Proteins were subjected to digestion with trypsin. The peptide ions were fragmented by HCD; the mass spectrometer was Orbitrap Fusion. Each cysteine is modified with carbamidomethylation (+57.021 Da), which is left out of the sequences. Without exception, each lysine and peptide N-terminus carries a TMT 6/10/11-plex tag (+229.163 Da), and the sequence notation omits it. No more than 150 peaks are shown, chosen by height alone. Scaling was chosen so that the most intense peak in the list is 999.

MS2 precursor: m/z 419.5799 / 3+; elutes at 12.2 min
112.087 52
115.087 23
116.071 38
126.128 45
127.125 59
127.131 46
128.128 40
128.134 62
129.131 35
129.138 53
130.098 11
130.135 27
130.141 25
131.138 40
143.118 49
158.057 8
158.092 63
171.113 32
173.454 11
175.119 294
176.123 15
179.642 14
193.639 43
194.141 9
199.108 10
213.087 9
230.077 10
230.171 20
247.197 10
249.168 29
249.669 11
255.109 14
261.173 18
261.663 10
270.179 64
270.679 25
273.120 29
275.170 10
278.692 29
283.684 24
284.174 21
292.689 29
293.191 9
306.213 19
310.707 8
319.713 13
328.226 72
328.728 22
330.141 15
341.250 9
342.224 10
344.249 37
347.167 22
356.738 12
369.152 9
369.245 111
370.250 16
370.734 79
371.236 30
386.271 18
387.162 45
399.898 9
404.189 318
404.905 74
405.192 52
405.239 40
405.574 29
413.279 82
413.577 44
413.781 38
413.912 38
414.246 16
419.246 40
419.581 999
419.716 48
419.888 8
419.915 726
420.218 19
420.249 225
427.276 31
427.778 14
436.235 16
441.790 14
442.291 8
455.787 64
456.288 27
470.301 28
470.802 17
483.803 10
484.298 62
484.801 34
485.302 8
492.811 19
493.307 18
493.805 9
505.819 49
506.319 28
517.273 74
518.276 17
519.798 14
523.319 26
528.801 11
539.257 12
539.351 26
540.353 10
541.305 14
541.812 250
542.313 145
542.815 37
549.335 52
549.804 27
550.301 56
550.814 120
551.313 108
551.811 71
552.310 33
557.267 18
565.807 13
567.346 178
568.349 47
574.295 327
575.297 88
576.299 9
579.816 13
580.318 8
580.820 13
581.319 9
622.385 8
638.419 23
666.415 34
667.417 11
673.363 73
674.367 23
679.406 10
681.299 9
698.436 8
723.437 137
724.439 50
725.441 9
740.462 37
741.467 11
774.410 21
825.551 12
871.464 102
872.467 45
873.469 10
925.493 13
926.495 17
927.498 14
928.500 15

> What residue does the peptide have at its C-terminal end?
R (arginine).

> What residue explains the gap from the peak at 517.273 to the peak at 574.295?
Observed 57.022, residue mass 57.021, matched to glycine (G).

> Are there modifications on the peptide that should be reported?
No, there is none to report.

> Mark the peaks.
112.087  immonium R-NH3
126.128  tag reporter
127.125  tag reporter
127.131  tag reporter
128.128  tag reporter
128.134  tag reporter
129.131  tag reporter
129.138  tag reporter
130.135  tag reporter
130.141  tag reporter
131.138  tag reporter
143.118  int. GI-CO
158.092  y1-NH3
171.113  int. GI
175.119  y1
176.123  y1 13C
193.639  b1++
194.141  b1++ 13C
199.108  int. PT
230.077  int. GGD
230.171  cleaved tag
270.179  int. VGI
273.120  y2-NH3
283.684  b3-H2O++
284.174  b3-NH3++
292.689  b3++
293.191  b3++ 13C
330.141  y3-NH3
342.224  b4++
347.167  y3
370.734  b5++
371.236  b5++ 13C
386.271  b1
387.162  y4-NH3
404.189  y4
405.192  y4 13C
413.577  parent-H2O+++
413.912  parent-H2O+++ 13C
414.246  parent-H2O+++ 13C2
419.581  parent+++
419.915  parent+++ 13C
420.249  parent+++ 13C2
427.276  b6++
427.778  b6++ 13C
436.235  y9++
455.787  b7++
456.288  b7++ 13C
484.298  b8++
484.801  b8++ 13C
485.302  b8++ 13C2
517.273  y5
518.276  y5 13C
541.812  b9++
542.313  b9++ 13C
542.815  b9++ 13C2
557.267  y6-NH3
567.346  b3-NH3
568.349  b3-NH3 13C
574.295  y6
575.297  y6 13C
576.299  y6 13C2
666.415  b4-NH3
667.417  b4-NH3 13C
673.363  y7
674.367  y7 13C
723.437  b5-NH3
724.439  b5-NH3 13C
725.441  b5-NH3 13C2
740.462  b5
741.467  b5 13C
774.410  y8
871.464  y9
872.467  y9 13C
873.469  y9 13C2

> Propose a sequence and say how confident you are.
  RPTVGIGGDR | 0.99

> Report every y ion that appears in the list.
y1, y3, y4, y5, y6, y7, y8 and y9.

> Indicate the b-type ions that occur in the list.
b1, b3, b4, b5, b6, b7, b8 and b9.